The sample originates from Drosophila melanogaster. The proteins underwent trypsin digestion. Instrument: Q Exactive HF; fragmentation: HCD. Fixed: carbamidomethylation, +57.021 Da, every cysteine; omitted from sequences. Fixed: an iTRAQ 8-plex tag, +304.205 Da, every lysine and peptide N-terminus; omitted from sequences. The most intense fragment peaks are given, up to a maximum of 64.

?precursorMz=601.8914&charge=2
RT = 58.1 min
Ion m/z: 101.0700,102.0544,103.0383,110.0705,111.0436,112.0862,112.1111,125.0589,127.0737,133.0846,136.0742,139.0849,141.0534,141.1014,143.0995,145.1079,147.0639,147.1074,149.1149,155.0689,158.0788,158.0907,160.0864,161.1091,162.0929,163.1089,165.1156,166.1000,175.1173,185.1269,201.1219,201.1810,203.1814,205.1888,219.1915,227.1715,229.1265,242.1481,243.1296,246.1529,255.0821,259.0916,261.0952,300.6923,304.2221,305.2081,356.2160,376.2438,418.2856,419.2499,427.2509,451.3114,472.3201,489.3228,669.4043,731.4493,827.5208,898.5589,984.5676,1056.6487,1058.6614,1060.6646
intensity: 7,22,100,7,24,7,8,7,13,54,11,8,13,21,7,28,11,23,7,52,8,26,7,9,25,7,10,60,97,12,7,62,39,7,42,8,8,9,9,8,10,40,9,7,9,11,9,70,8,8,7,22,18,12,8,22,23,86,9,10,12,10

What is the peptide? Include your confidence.
AIIEILAR
Conf.: 0.95

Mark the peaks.
175.12 y1
246.15 y2
472.32 y4
827.52 y7
376.24 b1
489.32 b2
731.45 b4
158.09 y1-NH3
229.13 y2-NH3
356.22 int. IIE
427.25 int. EILA
102.05 imm E
112.09 imm R-NH3
305.21 whole tag

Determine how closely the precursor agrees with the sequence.
m/z calculated: 601.8923. Resulting error: -1.5 ppm.